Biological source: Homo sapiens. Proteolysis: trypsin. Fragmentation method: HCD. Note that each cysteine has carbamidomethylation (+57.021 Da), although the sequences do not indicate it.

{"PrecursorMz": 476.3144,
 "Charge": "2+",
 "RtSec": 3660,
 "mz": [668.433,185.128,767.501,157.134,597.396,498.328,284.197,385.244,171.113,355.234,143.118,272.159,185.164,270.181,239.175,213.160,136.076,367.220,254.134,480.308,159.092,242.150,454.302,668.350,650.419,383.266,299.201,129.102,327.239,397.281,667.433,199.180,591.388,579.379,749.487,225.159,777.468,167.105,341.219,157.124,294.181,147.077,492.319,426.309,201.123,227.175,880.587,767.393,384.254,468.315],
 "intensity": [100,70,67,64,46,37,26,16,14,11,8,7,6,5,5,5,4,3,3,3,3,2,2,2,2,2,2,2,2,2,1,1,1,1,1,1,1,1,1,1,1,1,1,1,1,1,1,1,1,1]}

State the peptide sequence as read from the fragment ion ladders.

The neutral mass calculated from the precursor m/z 476.3144 and charge 2+ is 950.614 Da.

For the y series, read from the C-terminus and start from water plus a proton (19.018):
y2 272.159: +253.141 = a mass that would fit P + R
y3 385.244: +113.085 = L/I
y4 498.328: +113.084 = L/I
y5 597.396: +99.068 = V
y6 668.433: +71.037 = A
y8 880.587: +212.154 = a mass that would fit L/I + V
The last y ion falls 71.03 short of MH+, which corresponds to A

From the N-terminus, the b series, with one proton (1.007) as its origin:
b2 185.128: +184.121 = a mass that would fit A + L/I
b3 284.197: +99.069 = V
b4 355.234: +71.037 = A
b5 454.302: +99.068 = V
b ion 767.501: +313.199 = a stretch that the mass alone does not identify
From the end of the b ladder to the whole peptide (MH+, less water): 166.11 = R(+10.01)

Between the cleavages of b 185.128 and y 880.587, by the precursor mass: 113.09 = L/I
Between the cleavages of b 767.501 and y 272.159, by the precursor mass: 87.03 = S

Match: ALVAVLLSR(+10.01), calculated mass 950.615 Da. The ladders do not distinguish L from I.

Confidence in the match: 0.99
Identified fragments:
y2 272.159
y3 385.244
y4 498.328
y5 597.396
y5²⁺ 299.201
y6 668.433
y7²⁺ 384.254
y8 880.587
b2 185.128
b3 284.197
b4 355.234
b5 454.302
b8 767.501
y6-H2O 650.419
b8-H2O 749.487
a2 157.134
a4 327.239
a5 426.309
int VA-CO 143.118
int VA 171.113
int LV-CO 185.164
int LL-CO 199.180
int LS 201.123
int LV 213.160
int LL 227.175
int VAV 270.181
int LVAV 383.266
int AVLL 397.281